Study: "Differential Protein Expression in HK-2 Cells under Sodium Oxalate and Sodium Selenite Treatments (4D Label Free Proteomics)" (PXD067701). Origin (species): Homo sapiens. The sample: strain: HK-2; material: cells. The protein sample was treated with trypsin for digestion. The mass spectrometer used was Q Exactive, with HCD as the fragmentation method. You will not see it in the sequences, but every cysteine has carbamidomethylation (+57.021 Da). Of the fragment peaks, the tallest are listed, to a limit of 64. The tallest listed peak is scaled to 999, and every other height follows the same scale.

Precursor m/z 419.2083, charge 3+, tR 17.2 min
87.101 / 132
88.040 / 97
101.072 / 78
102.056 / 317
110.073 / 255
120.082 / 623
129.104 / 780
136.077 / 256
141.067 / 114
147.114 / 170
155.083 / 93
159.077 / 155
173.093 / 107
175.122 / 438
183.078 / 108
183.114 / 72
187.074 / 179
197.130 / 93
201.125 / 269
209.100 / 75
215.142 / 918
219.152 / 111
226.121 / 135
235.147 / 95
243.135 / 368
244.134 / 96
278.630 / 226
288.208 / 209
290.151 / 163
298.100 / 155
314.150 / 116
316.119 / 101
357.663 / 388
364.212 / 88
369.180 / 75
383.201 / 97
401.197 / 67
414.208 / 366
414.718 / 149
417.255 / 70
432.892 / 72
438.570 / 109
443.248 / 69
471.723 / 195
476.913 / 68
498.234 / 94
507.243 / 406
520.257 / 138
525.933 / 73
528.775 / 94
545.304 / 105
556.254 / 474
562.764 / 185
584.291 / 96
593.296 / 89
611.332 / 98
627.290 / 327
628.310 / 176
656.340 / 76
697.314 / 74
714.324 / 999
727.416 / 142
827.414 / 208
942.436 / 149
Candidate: LEADISAHEDR - firm
Modified residues: none
Mass error: +15.1 ppm
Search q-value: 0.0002
Protein match: Spectrin alpha chain, non-erythrocytic 1 (SPTAN1, Q13813)
Taxon: Homo sapiens
Precursor neutral mass: 1254.603 Da
Termini: one end was not made by the enzyme
Residues the ladder does not order: L1-E2, H8-E9
Fragment assignments: 714.324 [y6] | 215.142 [a2] | 556.254 [y4] | 175.122 [y1] | 507.243 [y9^2] | 357.663 [y6^2] | 243.135 [b2] | 414.208 [y7^2] | 627.290 [y5] | 102.056 [imm(E)] | 201.125 [internal IS] | 110.073 [imm(H)] | 278.630 [y4^2] | 827.414 [y7] | 471.723 [y8^2] | 562.764 [y10-H2O^2] | 187.074 [internal AD] | 628.310 [p^2] | 290.151 [y2] | 159.077 [internal SA] | 942.436 [y8] | 314.150 [y5^2] | 141.067 [internal SA-H2O] | 316.119 [internal EAD] | 88.040 [imm(D)] | 498.234 [y9-H2O^2] | 183.114 [internal IS-H2O]